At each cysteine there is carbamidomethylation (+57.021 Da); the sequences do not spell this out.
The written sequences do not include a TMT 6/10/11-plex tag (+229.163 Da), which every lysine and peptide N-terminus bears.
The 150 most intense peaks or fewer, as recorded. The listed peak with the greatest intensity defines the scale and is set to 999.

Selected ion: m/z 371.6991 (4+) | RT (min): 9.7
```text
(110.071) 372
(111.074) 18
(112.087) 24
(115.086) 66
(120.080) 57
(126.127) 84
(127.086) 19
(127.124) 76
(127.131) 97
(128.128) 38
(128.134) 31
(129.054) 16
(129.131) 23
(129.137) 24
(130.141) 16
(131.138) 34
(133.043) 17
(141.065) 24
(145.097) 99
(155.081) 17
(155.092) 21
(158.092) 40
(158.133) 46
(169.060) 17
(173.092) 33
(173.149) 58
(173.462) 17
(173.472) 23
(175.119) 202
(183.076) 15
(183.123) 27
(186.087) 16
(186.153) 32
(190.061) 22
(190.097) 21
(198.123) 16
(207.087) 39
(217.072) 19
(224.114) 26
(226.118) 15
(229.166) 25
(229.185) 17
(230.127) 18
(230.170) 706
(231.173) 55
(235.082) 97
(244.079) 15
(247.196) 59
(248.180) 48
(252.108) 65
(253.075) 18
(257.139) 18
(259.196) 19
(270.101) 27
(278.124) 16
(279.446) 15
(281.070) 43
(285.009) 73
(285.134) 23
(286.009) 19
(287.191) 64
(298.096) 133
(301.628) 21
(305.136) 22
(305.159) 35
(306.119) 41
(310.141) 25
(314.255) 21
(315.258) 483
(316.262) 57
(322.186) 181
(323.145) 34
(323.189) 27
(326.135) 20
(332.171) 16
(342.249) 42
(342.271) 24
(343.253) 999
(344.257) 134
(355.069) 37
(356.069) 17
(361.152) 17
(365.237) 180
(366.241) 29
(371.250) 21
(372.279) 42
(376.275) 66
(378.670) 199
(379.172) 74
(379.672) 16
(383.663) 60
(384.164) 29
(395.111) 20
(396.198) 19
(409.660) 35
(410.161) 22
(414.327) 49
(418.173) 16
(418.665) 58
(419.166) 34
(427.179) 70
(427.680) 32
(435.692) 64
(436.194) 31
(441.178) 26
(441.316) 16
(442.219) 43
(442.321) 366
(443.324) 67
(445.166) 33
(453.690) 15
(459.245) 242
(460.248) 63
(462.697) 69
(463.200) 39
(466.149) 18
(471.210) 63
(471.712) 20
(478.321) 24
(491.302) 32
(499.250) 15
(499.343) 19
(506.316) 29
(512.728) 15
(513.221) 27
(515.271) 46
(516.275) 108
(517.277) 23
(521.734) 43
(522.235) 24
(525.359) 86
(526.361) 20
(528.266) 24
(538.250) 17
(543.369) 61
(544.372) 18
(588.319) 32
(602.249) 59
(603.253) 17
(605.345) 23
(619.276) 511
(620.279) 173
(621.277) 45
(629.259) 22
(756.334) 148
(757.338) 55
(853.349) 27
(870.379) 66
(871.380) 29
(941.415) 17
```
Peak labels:
ion	m/z
y1 +R	175.119
y2 +F	322.186
y3 +H	459.245
y3²⁺	230.127
y4 +C	619.276
y4²⁺	310.141
y5 +H	756.334
y5²⁺	378.670
y6 +N	870.379
y6²⁺	435.692
y7 +A	941.415
y7²⁺	471.210
y8²⁺ +T	521.734
b1 +I	343.253
b2 +V	442.321
b3 +T	543.369
y1-NH3	158.092
y2-NH3	305.159
y3-NH3	442.219
y4-NH3	602.249
y4-NH3²⁺	301.628
y6-NH3	853.349
y6-NH3²⁺	427.179
y7-NH3²⁺	462.697
y8-H2O²⁺	512.728
y8-NH3²⁺	513.221
b3-H2O	525.359
a1	315.258
a2	414.327
int(TA-CO)	145.097
int(TA-H2O)	155.081
int(TA)	173.092
int(AN)	186.087
int(NH-CO)	224.114
int(NH)	252.108
int(HF-CO)	257.139
int(HC-CO)	270.101
int(HF)	285.134
int(HC)	298.096
int(ANH)	323.145
int(CHF)	445.166
Imm-H	110.071
Imm-R-NH3	112.087
Imm-F	120.080
Imm-C(cam)	133.043
cleaved tag	230.170
reporter	126.127
reporter	127.124
reporter	127.131
reporter	128.128
reporter	128.134
reporter	129.131
reporter	129.137
reporter	130.141
reporter	131.138
Imm-H isotope	111.074
cleaved tag isotope	231.173
a1 isotope	316.262
y2 isotope	323.189
b1 isotope	344.257
y5²⁺ isotope	379.172
y5²⁺ 2nd isotope	379.672
y6-NH3²⁺ isotope	427.680
y6²⁺ isotope	436.194
b2 isotope	443.324
y3 isotope	460.248
y7-NH3²⁺ isotope	463.200
y7²⁺ isotope	471.712
y8²⁺ isotope	522.235
b3-H2O isotope	526.361
b3 isotope	544.372
y4-NH3 isotope	603.253
y4 isotope	620.279
y4 2nd isotope	621.277
y5 isotope	757.338
y6 isotope	871.380
Possible sequences:
  IVTANHCHFR [firm, 99%]
Chemical formula: C62[13C]4H103N20[15N]O16S | Theoretical neutral mass: 1482.7717 Da | Mass error: -3.0 ppm | Explained intensity: 75% | From protein: FAD-binding PCMH-type domain-containing protein (CTHT_0069040, G0SH80) | Protein positions: 241-250 | Species: Chaetomium thermophilum | Neutral mass: 1482.767 Da | Order not shown by the fragments: none

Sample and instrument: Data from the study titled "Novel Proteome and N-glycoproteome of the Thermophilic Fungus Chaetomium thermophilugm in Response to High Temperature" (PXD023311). Origin (species): Thermochaetoides thermophila. Sample details: strain: CGMCC 3.17990; material: mycelium; medium: CCM medium; time: 3 days growth; temperature: 30, 50 and 55 °C mixed in one TMT set; fraction: 9. Protease used: trypsin. The fragmentation method was HCD, and the measurements were made on Q Exactive Plus.